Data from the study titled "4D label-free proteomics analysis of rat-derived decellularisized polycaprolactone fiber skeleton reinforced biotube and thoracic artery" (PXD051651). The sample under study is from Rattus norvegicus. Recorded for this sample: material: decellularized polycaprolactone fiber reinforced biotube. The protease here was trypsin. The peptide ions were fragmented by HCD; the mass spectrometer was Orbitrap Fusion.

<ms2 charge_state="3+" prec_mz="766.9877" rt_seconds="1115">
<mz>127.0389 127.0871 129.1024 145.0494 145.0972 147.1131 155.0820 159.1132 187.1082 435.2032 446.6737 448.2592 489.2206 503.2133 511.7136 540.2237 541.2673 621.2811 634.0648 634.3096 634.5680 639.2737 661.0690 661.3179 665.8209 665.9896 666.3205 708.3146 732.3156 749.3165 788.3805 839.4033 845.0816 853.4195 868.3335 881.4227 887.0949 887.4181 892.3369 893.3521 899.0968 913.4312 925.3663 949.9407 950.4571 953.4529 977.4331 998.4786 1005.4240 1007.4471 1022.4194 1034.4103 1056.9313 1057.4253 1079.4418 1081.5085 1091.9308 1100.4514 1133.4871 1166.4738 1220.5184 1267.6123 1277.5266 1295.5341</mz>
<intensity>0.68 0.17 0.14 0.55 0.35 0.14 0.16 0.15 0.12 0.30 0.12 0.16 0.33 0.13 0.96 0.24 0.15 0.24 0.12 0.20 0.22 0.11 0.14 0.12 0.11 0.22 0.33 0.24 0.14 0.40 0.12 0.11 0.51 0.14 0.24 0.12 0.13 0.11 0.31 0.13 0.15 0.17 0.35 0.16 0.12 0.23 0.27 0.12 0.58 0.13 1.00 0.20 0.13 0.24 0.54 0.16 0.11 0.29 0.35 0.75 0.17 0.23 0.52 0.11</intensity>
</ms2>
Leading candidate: VSNC[+57.0215]RDC[+57.0215]IQSGPGC[+57.0215]SWC[+57.0215]QK
Match confidence: firm
Elemental formula: C90H143N31O32S4; Error: +0.6 ppm; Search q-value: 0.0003; Protein: Integrin beta (Itgb2, A0A9K3Y824); Position in protein: 30-48
Annotated peaks: 127.0871 int(GP-CO); 129.1024 y_1-H2O+; 147.1131 y_1+; 155.0820 int(GP); 159.1132 a_2+; 187.1082 b_2+; 435.2032 y_3+; 446.6737 b_7++; 503.2133 b_8++; 511.7136 y_8++; 540.2237 y_9++; 621.2811 y_4+; 639.2737 b_11++; 708.3146 y_5+; 732.3156 b_6+; 892.3369 b_7+; 925.3663 y_7+; 977.4331 a_8+; 1005.4240 b_8+; 1022.4194 y_8+; 1056.9313 y_17++; 1057.4253 y_17++ iso1; 1079.4418 y_9+; 1091.9308 y_18-NH3++; 1100.4514 y_18++; 1133.4871 b_9+; 1166.4738 y_10+; 1220.5184 b_10+; 1277.5266 b_11+